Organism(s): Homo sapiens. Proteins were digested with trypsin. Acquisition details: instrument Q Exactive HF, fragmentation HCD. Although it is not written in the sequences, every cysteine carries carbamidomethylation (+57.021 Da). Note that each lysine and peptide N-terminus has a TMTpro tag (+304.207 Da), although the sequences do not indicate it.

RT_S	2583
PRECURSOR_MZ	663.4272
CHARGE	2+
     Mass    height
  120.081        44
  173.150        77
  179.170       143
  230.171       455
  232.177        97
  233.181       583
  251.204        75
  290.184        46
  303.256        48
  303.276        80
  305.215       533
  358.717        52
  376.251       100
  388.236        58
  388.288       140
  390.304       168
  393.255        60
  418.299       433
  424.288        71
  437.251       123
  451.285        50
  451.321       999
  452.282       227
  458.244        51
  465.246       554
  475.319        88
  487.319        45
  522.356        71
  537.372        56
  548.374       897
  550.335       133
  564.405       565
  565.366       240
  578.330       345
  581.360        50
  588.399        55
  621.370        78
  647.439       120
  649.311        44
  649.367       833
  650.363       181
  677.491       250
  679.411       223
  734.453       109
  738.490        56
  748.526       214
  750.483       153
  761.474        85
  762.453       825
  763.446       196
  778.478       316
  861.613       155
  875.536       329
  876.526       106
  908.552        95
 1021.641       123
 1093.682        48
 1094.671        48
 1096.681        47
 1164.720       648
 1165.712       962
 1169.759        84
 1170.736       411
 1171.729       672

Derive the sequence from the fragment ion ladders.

Precursor record: m/z 663.4272 | charge 2+ | neutral mass 1324.840 Da.

y-ion series, C-terminus onward, starting at 19.018 (water plus a proton):
y1 451.321: +432.303 = K(+304.21)
y2 548.374: +97.053 = P
y3 647.439: +99.065 = V
y(n) 908.552: +261.113 = a gap that could be F + N
Step from the last y ion to MH+: 417.30 = L/I with the terminal +304.21

From the N-terminus, the b series, with one proton (1.007) as its origin:
b1 418.299: +417.292 = L/I with the terminal +304.21
b2 565.366: +147.067 = F
b(n) 679.411: +114.045 = maybe N, or G + G
b(n) 778.478: +99.067 = V
b(n) 875.536: +97.058 = P
Whole peptide (MH+, less water) minus the last b ion: 432.30 = K(+304.21)

The steps fix LF[114.045]VPK, where a mass stands for residues that they leave open. L stands for leucine or isoleucine, which have the same mass.

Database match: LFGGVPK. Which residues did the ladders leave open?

GG accounts for the 114.045 gap (calc. 114.043).
Its calculated mass is 1324.836 Da, and the precursor gives 1324.840.

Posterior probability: 95%
Peak annotations: 120.081 (imm. F), 305.215 (tag ion), 390.304 (a(1)), 418.299 (b(1)), 451.321 (y(1)), 537.372 (a(2)), 548.374 (y(2)), 565.366 (b(2)), 647.439 (y(3)), 679.411 (b(4)), 750.483 (a(5)), 778.478 (b(5)), 875.536 (b(6)), 908.552 (y(6))